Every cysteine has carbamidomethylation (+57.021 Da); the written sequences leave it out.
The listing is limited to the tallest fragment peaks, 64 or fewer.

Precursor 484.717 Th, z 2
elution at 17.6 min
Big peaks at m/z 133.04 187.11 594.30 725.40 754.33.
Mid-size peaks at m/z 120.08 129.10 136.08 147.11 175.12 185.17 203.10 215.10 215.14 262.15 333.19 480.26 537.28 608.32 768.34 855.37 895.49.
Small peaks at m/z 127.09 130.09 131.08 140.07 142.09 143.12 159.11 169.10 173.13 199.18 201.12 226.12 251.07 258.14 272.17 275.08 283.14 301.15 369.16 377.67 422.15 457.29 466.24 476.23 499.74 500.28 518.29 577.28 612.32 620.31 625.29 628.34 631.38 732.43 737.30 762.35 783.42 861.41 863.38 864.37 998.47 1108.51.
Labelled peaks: 175.12 -> y1 +R, 262.15 -> y2 +S, 333.19 -> y3 +A, 480.26 -> y4 +F, 594.30 -> y5 +N, 754.33 -> y6 +C, 377.67 -> y6²⁺, 215.10 -> b2 +DV, 577.28 -> y5-NH3, 369.16 -> y6-NH3²⁺, 187.11 -> a2, 275.08 -> internal-CN, 422.15 -> internal-CNF, 120.08 -> imm. F, 133.04 -> imm. C(cam)
What it could be:
1. DVCNFASR [99%]
Modifications: only the fixed ones; Elemental formula: C39H61N13O14S; Explained intensity: 48%; Bond coverage: 6 of 7; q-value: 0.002; Measured neutral mass: 967.419 Da; Specificity: one end was not made by the enzyme

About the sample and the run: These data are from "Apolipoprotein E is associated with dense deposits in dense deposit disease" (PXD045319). Sample origin: Homo sapiens. Sample details: material: laser-microdissected glomeruli (FFPE kidney biopsy). Peptides were produced with trypsin as the protease.